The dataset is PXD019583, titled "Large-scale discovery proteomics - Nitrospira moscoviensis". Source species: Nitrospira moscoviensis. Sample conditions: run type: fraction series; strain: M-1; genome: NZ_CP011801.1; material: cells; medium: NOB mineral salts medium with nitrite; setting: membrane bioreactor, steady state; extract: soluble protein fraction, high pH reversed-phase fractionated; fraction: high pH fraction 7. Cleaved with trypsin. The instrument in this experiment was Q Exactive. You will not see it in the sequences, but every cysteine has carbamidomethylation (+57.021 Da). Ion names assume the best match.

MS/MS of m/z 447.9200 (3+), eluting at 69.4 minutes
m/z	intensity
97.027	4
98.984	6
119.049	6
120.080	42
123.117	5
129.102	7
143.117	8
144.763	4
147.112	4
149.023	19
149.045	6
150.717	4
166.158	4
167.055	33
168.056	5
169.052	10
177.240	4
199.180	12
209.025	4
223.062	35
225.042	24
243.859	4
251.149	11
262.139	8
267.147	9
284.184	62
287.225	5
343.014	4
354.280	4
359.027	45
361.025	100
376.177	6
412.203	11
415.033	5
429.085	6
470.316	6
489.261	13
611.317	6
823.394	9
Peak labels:
  120.080 Imm-F
  129.102 y1-H2O
  147.112 y1
  251.149 b2
  262.139 y2
  376.177 y3
  489.261 y4
Plausible peptides:
* LHLTFAGILNDK (0.90)
Explained intensity: 16%
Protein: Aminopeptidase (NITMOv2_0271, A0A0K2G701)
Taxon: Nitrospira moscoviensis
Order taken from the database: L1-H2, L3-I8